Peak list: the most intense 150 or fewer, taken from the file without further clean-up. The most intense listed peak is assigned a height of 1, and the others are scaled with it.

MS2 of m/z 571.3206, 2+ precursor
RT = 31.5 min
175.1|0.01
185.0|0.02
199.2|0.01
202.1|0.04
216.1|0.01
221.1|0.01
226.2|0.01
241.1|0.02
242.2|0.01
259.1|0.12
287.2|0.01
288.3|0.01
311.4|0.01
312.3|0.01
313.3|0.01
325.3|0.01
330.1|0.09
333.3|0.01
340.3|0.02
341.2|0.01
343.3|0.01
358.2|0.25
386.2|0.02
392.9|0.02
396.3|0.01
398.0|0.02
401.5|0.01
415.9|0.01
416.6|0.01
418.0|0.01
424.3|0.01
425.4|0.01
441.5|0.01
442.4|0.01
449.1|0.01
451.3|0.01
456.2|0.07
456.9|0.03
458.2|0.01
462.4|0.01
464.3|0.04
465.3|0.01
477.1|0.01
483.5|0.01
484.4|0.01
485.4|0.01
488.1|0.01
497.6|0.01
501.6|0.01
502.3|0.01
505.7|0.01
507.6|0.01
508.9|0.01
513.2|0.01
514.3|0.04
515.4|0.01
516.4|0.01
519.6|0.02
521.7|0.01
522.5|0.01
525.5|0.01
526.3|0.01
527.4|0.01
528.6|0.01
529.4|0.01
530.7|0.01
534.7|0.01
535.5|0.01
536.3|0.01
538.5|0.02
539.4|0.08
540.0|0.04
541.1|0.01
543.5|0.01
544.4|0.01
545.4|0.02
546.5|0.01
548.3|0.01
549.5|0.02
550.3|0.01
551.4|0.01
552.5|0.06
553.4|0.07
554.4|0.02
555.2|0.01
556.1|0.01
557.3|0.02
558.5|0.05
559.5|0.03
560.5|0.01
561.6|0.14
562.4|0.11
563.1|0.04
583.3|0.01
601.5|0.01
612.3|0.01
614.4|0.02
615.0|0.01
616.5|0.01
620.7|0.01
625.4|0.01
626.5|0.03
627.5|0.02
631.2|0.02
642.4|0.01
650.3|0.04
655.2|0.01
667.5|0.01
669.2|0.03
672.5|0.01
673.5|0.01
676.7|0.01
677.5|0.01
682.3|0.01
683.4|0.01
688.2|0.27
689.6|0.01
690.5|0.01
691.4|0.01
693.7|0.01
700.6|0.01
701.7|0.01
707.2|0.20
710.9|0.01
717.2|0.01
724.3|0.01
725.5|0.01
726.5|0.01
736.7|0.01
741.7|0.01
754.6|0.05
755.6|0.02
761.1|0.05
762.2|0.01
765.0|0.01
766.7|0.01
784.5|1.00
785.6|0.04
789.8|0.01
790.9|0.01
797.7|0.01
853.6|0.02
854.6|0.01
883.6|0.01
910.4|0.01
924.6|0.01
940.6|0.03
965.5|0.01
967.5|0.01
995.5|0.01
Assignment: NSGVPQGTLIR
Reliability: 99%
Calculated monoisotopic mass: 1140.6251 Da
Precursor error: +1.3 ppm
Backbone bonds with an ion: 4 of 10
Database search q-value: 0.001
Measured neutral mass: 1140.627 Da
Explained peaks: 185.0 -> b(2)-NH3, 202.1 -> b(2), 241.1 -> b(3)-H2O, 259.1 -> b(3), 330.1 -> a(4), 340.3 -> b(4)-H2O, 358.2 -> b(4), 392.9 -> y(7) 2+, 514.3 -> y(10) 2+, 784.5 -> y(7), 785.6 -> y(7) isotope, 940.6 -> y(9)

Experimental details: Organism of origin: Magallana gigas. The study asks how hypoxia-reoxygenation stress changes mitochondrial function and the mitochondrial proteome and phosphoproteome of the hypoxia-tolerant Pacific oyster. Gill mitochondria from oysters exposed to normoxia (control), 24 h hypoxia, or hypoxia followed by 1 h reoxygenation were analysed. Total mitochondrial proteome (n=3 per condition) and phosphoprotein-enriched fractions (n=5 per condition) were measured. Conditions of this sample: material: gill mitochondria. Proteolytic enzyme: trypsin. For these spectra the fragmentation method was CID. Low-resolution MS/MS; allow 0.5 m/z on fragment masses.